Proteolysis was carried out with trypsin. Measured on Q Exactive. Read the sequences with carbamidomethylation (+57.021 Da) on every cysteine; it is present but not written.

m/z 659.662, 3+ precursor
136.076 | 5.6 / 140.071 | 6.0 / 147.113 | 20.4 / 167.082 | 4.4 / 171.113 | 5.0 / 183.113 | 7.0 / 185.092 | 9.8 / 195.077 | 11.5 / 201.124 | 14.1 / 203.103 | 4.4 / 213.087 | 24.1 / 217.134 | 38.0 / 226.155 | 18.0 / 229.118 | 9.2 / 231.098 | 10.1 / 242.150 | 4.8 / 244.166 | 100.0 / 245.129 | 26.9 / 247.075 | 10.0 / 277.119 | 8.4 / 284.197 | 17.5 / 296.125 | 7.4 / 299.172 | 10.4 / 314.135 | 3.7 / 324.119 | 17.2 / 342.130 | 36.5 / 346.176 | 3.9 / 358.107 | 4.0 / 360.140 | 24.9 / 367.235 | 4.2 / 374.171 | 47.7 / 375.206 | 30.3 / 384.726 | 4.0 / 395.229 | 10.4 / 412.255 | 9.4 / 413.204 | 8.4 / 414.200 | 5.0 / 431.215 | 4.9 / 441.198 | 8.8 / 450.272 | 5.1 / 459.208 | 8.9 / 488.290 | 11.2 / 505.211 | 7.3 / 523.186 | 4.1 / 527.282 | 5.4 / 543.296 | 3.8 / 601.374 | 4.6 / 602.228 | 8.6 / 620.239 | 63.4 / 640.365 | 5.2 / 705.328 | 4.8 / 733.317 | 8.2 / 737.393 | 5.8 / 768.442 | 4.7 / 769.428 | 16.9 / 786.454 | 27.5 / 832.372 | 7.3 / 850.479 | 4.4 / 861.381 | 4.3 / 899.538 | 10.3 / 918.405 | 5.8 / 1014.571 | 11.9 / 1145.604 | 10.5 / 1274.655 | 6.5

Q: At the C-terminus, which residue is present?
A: It is lysine (K).

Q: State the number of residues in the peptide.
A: 17 amino acid residues.

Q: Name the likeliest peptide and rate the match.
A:
#1 ETEVPFEMDIQGLLMPK - 99%

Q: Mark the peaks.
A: 147.113 [y1], 244.166 [y2], 375.206 [y3], 488.290 [y4], 601.374 [y5], 786.454 [y7], 899.538 [y8], 450.272 [y8²⁺], 1014.571 [y9], 1145.604 [y10], 1274.655 [y11], 231.098 [b2], 360.140 [b3], 459.208 [b4], 832.372 [b7], 226.155 [y2-H2O], 769.428 [y7-NH3], 213.087 [b2-H2O], 342.130 [b3-H2O], 441.198 [b4-H2O], 203.103 [a2], 431.215 [a4], 171.113 [internal GL], 201.124 [internal EV-CO], 217.134 [internal PF-CO], 229.118 [internal EV], 242.150 [internal IQ], 245.129 [internal PF], 247.075 [internal MD], 277.119 [internal FE], 284.197 [internal GLL], 299.172 [internal IQG], 374.171 [internal PFE], 412.255 [internal IQGL], 414.200 [internal DIQG], 505.211 [internal PFEM], 523.186 [internal FEMD], 620.239 [internal PFEMD]